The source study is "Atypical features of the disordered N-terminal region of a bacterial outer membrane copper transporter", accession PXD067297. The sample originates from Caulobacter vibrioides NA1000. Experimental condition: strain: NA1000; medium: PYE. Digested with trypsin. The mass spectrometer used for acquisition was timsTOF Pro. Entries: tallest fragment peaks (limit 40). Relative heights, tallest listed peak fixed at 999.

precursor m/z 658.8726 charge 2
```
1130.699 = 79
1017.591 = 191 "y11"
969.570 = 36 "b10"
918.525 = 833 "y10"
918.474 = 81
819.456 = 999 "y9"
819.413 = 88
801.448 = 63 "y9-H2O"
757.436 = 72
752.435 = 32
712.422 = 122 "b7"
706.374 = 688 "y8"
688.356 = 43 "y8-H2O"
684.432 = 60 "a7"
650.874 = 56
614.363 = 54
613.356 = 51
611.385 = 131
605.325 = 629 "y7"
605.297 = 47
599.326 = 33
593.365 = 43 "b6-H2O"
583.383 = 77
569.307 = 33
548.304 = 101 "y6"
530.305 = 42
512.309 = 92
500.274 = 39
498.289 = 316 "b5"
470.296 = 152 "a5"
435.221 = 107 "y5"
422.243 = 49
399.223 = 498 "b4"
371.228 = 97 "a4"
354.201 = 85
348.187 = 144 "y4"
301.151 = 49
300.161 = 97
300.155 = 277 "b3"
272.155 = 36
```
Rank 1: GELVVLTGLSGSGK - 0.99
Mods: none | Chemical formula: C57H101N15O20 | Precursor mass error: -3.1 ppm | Explained intensity: 80% | Backbone bonds with an ion: 8 of 13 | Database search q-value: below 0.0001 | Organism: Caulobacter vibrioides